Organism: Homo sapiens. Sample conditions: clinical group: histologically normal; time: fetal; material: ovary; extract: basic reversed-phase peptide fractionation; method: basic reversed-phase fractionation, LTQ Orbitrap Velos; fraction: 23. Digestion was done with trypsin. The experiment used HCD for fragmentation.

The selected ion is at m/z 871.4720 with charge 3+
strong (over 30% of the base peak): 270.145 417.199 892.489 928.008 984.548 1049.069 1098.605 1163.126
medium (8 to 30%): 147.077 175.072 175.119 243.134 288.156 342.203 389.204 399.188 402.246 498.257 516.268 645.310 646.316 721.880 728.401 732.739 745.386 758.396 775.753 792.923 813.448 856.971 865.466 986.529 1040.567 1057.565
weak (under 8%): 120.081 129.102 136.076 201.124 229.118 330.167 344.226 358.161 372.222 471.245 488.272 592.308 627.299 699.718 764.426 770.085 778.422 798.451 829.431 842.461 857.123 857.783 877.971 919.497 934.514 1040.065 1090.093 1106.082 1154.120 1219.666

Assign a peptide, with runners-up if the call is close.
SSLEVELAAKEREIAQLVEDVQR
Match probability: 99%

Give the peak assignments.
a2 147.077; b2 175.072; y1 175.119; SL internal 201.124; EV internal 229.118; LE internal 243.134; b3-H2O 270.145; b3 288.156; SLE internal 330.167; LEV internal 342.203; EVE internal 358.161; a4 389.204; b4-H2O 399.188; y3 402.246; b4 417.199; LEVE internal 471.245; a5 488.272; b5-H2O 498.257; b5 516.268; b6-H2O 627.299; b6 645.310; y5 646.316; b13^2 721.880; y12^2 728.401; y6 745.386; b7 758.396; y20^3 775.753; b14^2 778.422; y13^2 792.923; y21^3 813.448; b8 829.431; y22^3 842.461; y14^2 856.971; precursor-H2O^3 865.466; b16^2 877.971; y15^2 892.489; y16-NH3^2 919.497; y16^2 928.008; b17^2 934.514; y17^2 984.548; y8 986.529; y18-NH3^2 1040.567; y18^2 1049.069; y9 1057.565; y19-NH3^2 1090.093; y19^2 1098.605; b20^2 1106.082; y20-H2O^2 1154.120; y20^2 1163.126